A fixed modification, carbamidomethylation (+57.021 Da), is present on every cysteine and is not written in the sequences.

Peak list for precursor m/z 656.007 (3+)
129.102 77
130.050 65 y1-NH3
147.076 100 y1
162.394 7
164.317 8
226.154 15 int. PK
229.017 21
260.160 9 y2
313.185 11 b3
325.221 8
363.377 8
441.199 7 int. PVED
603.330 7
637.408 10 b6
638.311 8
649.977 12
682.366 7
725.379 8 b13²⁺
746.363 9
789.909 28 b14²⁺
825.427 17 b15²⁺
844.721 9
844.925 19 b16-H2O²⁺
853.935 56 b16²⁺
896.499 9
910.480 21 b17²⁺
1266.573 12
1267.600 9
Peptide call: KSPKPVKPVEDEDEAGLQ (high)
Monoisotopic mass: 1965.0055 Da | Share of listed intensity explained: 63% | Bonds covered: 7 of 17 | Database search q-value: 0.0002 | Organism: Homo sapiens | Observed mass: 1964.999 Da | Order not fixed by the main ion series: K1-P3, K4-V6, K7-D13

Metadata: Species of origin: Homo sapiens. Sample conditions: material: frontal cortex; clinical group: Alzheimer's disease. Protease for the digest: Lys-N. MS2 spectra: HCD, acquired on Orbitrap Eclipse.